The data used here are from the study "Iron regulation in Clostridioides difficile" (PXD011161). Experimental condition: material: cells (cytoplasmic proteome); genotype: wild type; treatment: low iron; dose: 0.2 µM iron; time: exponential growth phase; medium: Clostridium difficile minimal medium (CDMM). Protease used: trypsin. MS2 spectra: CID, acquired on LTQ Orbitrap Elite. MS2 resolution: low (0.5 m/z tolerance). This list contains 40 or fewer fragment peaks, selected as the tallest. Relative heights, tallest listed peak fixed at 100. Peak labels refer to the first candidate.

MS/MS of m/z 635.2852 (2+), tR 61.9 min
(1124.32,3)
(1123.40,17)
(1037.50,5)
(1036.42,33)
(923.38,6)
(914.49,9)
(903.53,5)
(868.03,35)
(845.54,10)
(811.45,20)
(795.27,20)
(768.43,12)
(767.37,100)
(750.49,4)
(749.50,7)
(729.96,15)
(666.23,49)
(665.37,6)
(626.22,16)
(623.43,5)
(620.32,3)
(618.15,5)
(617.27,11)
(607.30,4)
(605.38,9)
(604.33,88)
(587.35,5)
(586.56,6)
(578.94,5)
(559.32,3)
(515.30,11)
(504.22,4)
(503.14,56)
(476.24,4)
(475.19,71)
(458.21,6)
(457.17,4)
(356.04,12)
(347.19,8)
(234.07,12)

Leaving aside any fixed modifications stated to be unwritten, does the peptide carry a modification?
Yes, list cyclisation to pyroglutamate on the N-terminus.

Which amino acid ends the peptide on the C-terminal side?
K (lysine).

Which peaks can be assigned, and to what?
y2 (234.07), y3 (347.19), b3 (356.04), y4-H2O (457.17), y4-NH3 (458.21), y4 (475.19), y4 isotope (476.24), b4 (503.14), b4 isotope (504.22), y8++ (515.30), y5 (604.33), y5 isotope (605.38), precursor-H2O++ (626.22), b5 (666.23), y6-H2O (749.50), y6-H2O isotope (750.49), y6 (767.37), y6 isotope (768.43), b6 (795.27), y7 (914.49), b7 (923.38), b8 (1036.42), b8 isotope (1037.50), b9 (1123.40), b9 isotope (1124.32)

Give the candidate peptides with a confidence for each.
[Gln->pyro-Glu]-QEDFYEQLSK (very strong, 99%)

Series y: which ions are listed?
y2, y3, y4, y5, y6, y7 and y8.